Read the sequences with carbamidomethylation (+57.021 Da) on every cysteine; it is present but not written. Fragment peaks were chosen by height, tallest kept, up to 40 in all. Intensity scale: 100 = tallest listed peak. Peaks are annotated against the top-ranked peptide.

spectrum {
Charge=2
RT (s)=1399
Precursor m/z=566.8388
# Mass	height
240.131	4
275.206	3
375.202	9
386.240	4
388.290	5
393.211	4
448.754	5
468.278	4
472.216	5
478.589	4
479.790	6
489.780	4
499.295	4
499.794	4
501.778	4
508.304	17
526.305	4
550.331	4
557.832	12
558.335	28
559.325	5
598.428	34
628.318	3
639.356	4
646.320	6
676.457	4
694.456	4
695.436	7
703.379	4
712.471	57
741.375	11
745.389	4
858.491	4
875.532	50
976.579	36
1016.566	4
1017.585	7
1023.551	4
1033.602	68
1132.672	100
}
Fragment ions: 275.206 y2 +KK, 388.290 y3 +L, 598.428 y5 +PL, 712.471 y6 +N, 875.532 y7 +Y, 976.579 y8 +T, 1033.602 y9 +G, 745.389 b7, 479.790 y8-H2O(2+), 1016.566 y9-NH3, 508.304 y9-H2O(2+), 240.131 b3-H2O, 557.832 prec-H2O(2+), 1132.672 prec
Top hit: VGTYNPLLKK [0.99]
PTMs: none
Molecular formula: C53H89N13O14
Monoisotopic mass: 1131.6652 Da
Error: -1.9 ppm
Bonds covered: 7 of 9
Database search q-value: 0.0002
Protein's organism: Caulobacter vibrioides
Observed mass: 1131.663 Da
Residues whose order the peaks leave open: P6-L7

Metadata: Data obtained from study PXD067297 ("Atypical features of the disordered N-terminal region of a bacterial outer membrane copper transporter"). The sample was prepared from Caulobacter vibrioides NA1000. Sample conditions: strain: NA1000; medium: PYE. The sample was digested using trypsin. Spectra were acquired on timsTOF Pro.